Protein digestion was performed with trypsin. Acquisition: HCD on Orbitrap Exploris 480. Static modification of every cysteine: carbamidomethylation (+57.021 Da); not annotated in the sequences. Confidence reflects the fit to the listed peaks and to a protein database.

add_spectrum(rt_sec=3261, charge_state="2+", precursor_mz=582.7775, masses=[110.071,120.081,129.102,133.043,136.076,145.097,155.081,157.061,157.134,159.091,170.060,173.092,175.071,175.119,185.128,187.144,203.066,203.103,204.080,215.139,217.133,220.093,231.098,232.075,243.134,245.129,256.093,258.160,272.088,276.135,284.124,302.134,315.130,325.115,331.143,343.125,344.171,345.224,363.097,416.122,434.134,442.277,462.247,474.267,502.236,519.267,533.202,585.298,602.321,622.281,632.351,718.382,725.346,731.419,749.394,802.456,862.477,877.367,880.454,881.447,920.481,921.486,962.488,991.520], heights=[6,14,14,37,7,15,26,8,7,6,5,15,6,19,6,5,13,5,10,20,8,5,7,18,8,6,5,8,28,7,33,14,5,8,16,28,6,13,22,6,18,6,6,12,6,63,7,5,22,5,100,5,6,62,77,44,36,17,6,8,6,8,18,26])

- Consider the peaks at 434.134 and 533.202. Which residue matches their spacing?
  The peaks are 99.068 apart, matching valine (V) with residue mass 99.068.

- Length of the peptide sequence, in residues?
  The peptide has 10 residues.

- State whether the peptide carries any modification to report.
  None.

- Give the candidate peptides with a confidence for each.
  SDCAVIGTWR, probability 0.99

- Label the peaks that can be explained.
  133.043 (imm. C(cam)), 159.091 (imm. W), 175.071 (a2), 175.119 (y1), 203.066 (b2), 331.143 (int CAV), 344.171 (y2-NH3), 363.097 (b3), 416.122 (b4-H2O), 434.134 (b4), 462.247 (y3), 502.236 (y4-NH3), 519.267 (y4), 533.202 (b5), 632.351 (y5), 731.419 (y6), 802.456 (y7), 962.488 (y8)

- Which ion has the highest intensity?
  The ion observed at m/z 632.351 is y5. It represents the last 5 residues (IGTWR), charge 1+.

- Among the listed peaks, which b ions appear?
  b2, b3, b4 and b5.

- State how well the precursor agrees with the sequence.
  The error is +0.9 ppm, given a calculated m/z of 582.7769.

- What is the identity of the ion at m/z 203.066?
  For m/z 203.066, the assignment is b2: the first 2 residues (SD), charge 1+.